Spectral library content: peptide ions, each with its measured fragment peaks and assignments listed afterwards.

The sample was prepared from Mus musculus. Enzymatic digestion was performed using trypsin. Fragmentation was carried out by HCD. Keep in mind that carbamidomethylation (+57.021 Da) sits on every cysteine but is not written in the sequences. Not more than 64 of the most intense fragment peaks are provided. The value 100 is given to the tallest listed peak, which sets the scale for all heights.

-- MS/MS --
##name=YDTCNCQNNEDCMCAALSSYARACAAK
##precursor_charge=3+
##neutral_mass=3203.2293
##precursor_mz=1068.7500
> 104.05 13 <immonium M>,
> 119.08 23,
> 129.10 27 <y1-H2O>,
> 130.09 15 <y1-NH3>,
> 133.04 48 <immonium C(cam)>,
> 136.08 78 <immonium Y>,
> 147.11 25 <y1>,
> 184.07 7,
> 218.15 23 <y2>,
> 233.09 24,
> 244.09 10 <NE internal>,
> 251.10 21 <a2>,
> 262.09 24 <TC internal>,
> 275.08 23 <CN internal>,
> 276.07 11 <DC internal>,
> 279.10 51 <b2>,
> 289.19 11 <y3>,
> 303.11 27 <CAA internal>,
> 362.14 19 <b3-H2O>,
> 376.13 12 <TCN internal>,
> 379.16 14,
> 380.15 22 <b3>,
> 387.10 7,
> 435.11 7 <CNC internal>,
> 452.14 6,
> 499.25 15 <y9++>,
> 520.26 12 <y5>,
> 522.17 11 <b4-H2O>,
> 540.17 7 <b4>,
> 542.77 39 <y10++>,
> 599.31 31 <y11++>,
> 634.83 19 <y12++>,
> 636.21 7 <b5-H2O>,
> 637.19 12 <b5-NH3>,
> 651.19 12,
> 654.22 23 <b5>,
> 670.34 11 <y13++>,
> 670.84 14 <y13++ isotope>,
> 676.35 15 <y6>,
> 747.39 18 <y7>,
> 750.36 22 <y14++>,
> 815.88 7 <y15++>,
> 816.38 15,
> 869.39 12,
> 895.90 26 <y16++>,
> 896.39 32 <y16++ isotope>,
> 910.46 28 <y8>,
> 938.42 14,
> 953.91 13,
> 980.46 12 <y9-NH3>,
> 997.49 59 <y9>,
> 1009.42 7 <y18-NH3++>,
> 1018.43 16,
> 1051.50 12,
> 1074.95 13 <y19++>,
> 1084.52 100 <y10>,
> 1123.46 12 <y20-NH3++>,
> 1131.97 14 <y20++>,
> 1187.49 20 <y21-NH3++>,
> 1197.61 65 <y11>,
> 1268.64 40 <y12>,
> 1333.03 12 <y23++>,
> 1339.68 33 <y13>,
> 1499.71 24 <y14>
Reliability: near certain, 99%

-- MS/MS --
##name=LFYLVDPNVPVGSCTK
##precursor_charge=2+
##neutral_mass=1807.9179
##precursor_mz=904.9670
> 101.07 2,
> 120.08 30 <immonium F>,
> 129.10 14 <y1-H2O>,
> 130.09 6 <y1-NH3>,
> 133.04 5 <immonium C(cam)>,
> 136.08 54 <immonium Y>,
> 141.10 5,
> 147.11 9 <y1>,
> 169.10 6,
> 169.13 6 <VP-CO internal>,
> 185.16 6 <LV-CO internal>,
> 187.11 4,
> 197.13 6 <VP internal>,
> 211.14 2,
> 212.10 19 <PN internal>,
> 213.16 8 <LV internal>,
> 214.12 2 <NV internal>,
> 216.10 14,
> 226.12 4,
> 229.12 6,
> 233.16 45 <a2>,
> 244.17 11,
> 248.16 4 <y2>,
> 249.16 30 <YL-CO internal>,
> 250.19 6,
> 254.15 2 <PVG internal>,
> 256.13 2,
> 261.16 89 <b2>,
> 277.15 25 <YL internal>,
> 283.14 7 <FY-CO internal>,
> 283.18 2,
> 311.14 14 <FY internal>,
> 311.17 15 <PNV internal>,
> 315.17 4,
> 327.13 6 <DPN internal>,
> 327.17 2,
> 328.19 6 <LVD internal>,
> 341.18 5 <PVGS internal>,
> 358.21 2,
> 360.23 5,
> 376.22 5 <YLV internal>,
> 379.20 17,
> 408.19 12 <y3>,
> 408.22 2 <PNVP internal>,
> 424.22 53 <b3>,
> 426.20 7 <VDPN internal>,
> 478.27 2,
> 491.25 6 <YLVD internal>,
> 492.29 3,
> 493.24 2,
> 495.22 9 <y4>,
> 495.30 2,
> 509.31 4 <a4>,
> 537.31 6 <b4>,
> 552.24 27 <y5>,
> 620.27 5,
> 651.31 5 <y6>,
> 661.30 2,
> 730.35 9 <y7-H2O>,
> 748.37 100 <y7>,
> 847.43 8 <y8>,
> 961.48 2 <y9>,
> 1058.53 39 <y10>,
> 1173.55 4 <y11>
Reliability: near certain, 99%

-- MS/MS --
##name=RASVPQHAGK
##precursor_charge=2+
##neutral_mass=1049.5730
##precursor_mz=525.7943
> 101.11 3 <immonium K>,
> 110.07 100 <immonium H>,
> 112.09 3 <immonium R-NH3>,
> 115.09 5,
> 120.08 14,
> 129.10 46 <y1-H2O>,
> 130.09 13 <y1-NH3>,
> 133.04 27,
> 141.10 6,
> 145.07 3,
> 147.11 21 <y1>,
> 157.11 3,
> 169.10 3,
> 181.11 4 <HA-CO internal>,
> 186.12 4 <y2-H2O>,
> 191.12 11,
> 204.13 16 <y2>,
> 207.11 4,
> 209.10 13 <HA internal>,
> 216.13 3,
> 219.11 4,
> 226.12 6 <PQ internal>,
> 248.11 3,
> 248.16 3,
> 264.67 4,
> 272.11 3,
> 275.17 23 <y3>,
> 289.13 8,
> 290.12 7,
> 307.14 37,
> 315.18 3 <b3>,
> 366.20 4,
> 366.72 4,
> 374.71 11,
> 379.14 4,
> 380.20 6 <b7-NH3++>,
> 386.25 12 <a4>,
> 388.71 28 <b7++>,
> 394.22 3 <y4-H2O>,
> 397.22 3 <b4-NH3>,
> 410.23 3,
> 412.23 10 <y4>,
> 414.25 27 <b4>,
> 424.23 10 <b8++>,
> 435.75 3,
> 452.74 6 <b9++>,
> 454.21 5,
> 499.80 3,
> 516.79 4 <precursor-H2O++>,
> 517.28 4 <precursor-NH3++>,
> 528.32 5,
> 600.81 5,
> 611.36 22 <a6>,
> 622.33 5 <b6-NH3>,
> 629.34 3,
> 637.34 6 <y6>,
> 639.36 77 <b6>,
> 664.85 8,
> 728.43 3,
> 731.39 4,
> 748.42 14 <a7>,
> 776.42 10 <b7>,
> 819.45 5 <a8>,
> 847.45 4 <b8>
Reliability: near certain, 99%